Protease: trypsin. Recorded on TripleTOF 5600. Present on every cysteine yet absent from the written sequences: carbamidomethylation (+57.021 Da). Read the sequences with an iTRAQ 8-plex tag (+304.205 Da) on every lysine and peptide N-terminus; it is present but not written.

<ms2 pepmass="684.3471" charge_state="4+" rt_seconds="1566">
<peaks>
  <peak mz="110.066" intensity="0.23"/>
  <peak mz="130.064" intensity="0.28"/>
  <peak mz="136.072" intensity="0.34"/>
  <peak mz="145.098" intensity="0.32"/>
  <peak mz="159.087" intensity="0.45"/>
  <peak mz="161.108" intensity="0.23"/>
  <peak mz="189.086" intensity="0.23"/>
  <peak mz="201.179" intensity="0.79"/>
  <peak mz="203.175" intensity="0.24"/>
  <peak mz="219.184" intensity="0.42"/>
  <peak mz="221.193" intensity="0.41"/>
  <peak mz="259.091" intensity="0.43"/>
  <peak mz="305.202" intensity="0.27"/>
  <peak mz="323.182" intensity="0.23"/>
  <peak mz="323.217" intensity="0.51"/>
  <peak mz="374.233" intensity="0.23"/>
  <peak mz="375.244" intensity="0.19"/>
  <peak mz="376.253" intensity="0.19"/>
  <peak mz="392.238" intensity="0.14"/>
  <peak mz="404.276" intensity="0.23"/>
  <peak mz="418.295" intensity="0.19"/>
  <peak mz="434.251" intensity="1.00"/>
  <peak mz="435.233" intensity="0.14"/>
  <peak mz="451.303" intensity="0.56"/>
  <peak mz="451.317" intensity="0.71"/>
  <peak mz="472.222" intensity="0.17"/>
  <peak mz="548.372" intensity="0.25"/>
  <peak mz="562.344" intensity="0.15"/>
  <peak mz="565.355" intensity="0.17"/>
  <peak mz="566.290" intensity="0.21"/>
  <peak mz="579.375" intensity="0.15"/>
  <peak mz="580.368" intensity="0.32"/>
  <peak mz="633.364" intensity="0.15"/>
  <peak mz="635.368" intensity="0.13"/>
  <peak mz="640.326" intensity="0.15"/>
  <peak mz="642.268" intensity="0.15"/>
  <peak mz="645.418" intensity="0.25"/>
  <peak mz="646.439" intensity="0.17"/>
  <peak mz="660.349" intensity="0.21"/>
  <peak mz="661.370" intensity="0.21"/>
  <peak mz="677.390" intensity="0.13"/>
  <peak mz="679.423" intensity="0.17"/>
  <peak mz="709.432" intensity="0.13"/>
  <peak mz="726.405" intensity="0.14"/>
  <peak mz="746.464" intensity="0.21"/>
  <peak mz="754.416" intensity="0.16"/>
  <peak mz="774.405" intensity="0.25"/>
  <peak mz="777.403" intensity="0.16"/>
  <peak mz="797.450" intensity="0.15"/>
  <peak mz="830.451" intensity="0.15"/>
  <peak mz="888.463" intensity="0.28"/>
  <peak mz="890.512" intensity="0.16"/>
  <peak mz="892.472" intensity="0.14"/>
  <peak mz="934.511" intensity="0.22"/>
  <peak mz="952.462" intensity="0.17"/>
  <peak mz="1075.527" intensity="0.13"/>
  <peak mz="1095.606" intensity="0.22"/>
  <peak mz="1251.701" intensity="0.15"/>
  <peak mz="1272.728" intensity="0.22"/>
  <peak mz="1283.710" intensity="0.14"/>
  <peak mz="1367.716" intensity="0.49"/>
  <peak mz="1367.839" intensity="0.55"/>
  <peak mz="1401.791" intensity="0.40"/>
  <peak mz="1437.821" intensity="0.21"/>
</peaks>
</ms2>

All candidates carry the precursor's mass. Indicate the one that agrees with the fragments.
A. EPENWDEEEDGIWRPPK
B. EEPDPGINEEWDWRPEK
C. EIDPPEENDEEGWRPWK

Choose A, EPENWDEEEDGIWRPPK.

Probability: 99%
Peak assignments: 323.22 (y(3)++), 434.25 (b(1)), 451.32 (y(1)), 472.22 (internal DGIW), 548.37 (y(2)), 645.42 (y(3)), 660.35 (b(3)), 774.41 (b(4)), 830.45 (y(11)++), 1272.73 (y(8)), 1401.79 (y(9))